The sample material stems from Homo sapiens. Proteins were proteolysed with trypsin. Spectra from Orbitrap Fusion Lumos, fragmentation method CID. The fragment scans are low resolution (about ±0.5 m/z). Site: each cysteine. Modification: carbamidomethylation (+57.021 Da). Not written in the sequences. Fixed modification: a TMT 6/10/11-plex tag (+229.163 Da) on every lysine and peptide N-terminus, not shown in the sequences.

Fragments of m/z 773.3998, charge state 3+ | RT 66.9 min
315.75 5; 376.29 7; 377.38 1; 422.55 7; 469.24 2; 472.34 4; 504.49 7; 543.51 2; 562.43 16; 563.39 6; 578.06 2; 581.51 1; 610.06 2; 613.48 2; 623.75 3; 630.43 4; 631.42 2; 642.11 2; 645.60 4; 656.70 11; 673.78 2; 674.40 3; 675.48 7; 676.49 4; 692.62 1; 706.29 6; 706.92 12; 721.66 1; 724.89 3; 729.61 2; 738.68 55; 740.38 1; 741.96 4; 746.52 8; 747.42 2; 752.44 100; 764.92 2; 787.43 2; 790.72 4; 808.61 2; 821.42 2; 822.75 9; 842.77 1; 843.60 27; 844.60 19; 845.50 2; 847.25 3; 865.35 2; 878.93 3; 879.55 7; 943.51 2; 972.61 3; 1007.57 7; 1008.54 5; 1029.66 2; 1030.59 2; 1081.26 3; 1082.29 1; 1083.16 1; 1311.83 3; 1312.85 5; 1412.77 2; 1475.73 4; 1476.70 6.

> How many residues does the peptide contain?
Residues: 17.

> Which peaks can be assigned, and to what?
738.68 [b12²⁺]; 843.60 [y5]; 562.43 [y2]; 656.70 [y11²⁺]; 822.75 [b14²⁺]; 746.52 [y4]; 422.55 [y5²⁺]; 504.49 [b6²⁺]; 675.48 [y3]; 1007.57 [b6]; 376.29 [y1]; 563.39 [y2 13C]; 1008.54 [b6 13C]; 315.75 [b3²⁺]; 1475.73 [b12]; 676.49 [y3 13C]; 645.60 [b10²⁺]; 630.43 [b3]; 972.61 [y6]; 878.93 [b15²⁺]; 1311.83 [y11]; 1029.66 [y7]; 747.42 [y4 13C]; 377.38 [y1 13C]

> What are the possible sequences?
REDM(+15.99)TEPGGAGEPALWK (confidence 98%)